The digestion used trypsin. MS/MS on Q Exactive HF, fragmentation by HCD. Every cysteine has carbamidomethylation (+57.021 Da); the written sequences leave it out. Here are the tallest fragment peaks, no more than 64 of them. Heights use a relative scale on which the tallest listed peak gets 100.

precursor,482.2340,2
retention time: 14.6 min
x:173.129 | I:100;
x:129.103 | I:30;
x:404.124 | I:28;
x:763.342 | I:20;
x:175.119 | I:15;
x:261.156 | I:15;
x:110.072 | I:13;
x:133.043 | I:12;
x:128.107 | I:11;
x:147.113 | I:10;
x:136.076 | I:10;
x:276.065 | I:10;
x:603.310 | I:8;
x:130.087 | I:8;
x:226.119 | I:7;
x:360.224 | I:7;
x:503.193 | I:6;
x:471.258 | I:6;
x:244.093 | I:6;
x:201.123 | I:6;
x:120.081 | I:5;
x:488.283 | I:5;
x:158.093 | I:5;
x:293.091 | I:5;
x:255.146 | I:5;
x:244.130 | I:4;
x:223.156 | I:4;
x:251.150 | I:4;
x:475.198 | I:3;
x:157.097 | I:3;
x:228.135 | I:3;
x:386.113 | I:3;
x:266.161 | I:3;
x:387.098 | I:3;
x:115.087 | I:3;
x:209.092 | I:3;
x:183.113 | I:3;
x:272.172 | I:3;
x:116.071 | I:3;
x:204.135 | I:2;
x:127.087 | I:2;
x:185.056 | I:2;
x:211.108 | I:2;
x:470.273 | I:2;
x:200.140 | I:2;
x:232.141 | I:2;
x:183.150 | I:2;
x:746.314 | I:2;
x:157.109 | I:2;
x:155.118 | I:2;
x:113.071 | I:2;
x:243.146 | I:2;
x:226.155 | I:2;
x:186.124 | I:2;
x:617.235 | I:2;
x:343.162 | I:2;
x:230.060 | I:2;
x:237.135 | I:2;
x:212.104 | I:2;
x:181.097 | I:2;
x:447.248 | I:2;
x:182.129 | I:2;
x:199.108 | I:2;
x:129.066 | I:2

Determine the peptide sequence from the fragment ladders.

In neutral form, the 2+ precursor at m/z 482.2340 has a mass of 962.453 Da.

y series | from C-terminus | start H2O + H+ (19.018):
y1 147.113: +128.095 = K
y2 261.156: +114.043 = N
y3 360.224: +99.068 = V
y4 488.283: +128.059 = Q
y5 603.310: +115.027 = D
y6 763.342: +160.032 = C(+57.02)
From the last y ion to the intact peptide (MH+): 200.12 = a mass that would fit L/I + S, or T + V

Reading, N- to C-terminus: <200.12>CDQVNK (unresolved stretches are given as masses).

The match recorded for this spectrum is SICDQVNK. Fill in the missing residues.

SI weighs 200.116, for the gap of 200.12.
Its calculated mass is 962.449 Da, and the precursor gives 962.453.

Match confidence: 0.99
Assignments:
y_1-H2O	129.10
y_1-NH3	130.09
imm. C(cam)	133.04
y_1	147.11
a_2	173.13
b_2-H2O	183.11
int(QV-CO)	200.14
b_2	201.12
int(QV)	228.14
y_2-H2O	243.15
int(DQ)	244.09
y_2-NH3	244.13
y_2	261.16
int(CD)	276.07
int(DQV)	343.16
y_3	360.22
int(CDQ)	404.12
y_4-H2O	470.27
y_4-NH3	471.26
y_4	488.28
int(CDQV)	503.19
y_5	603.31
y_6-NH3	746.31
y_6	763.34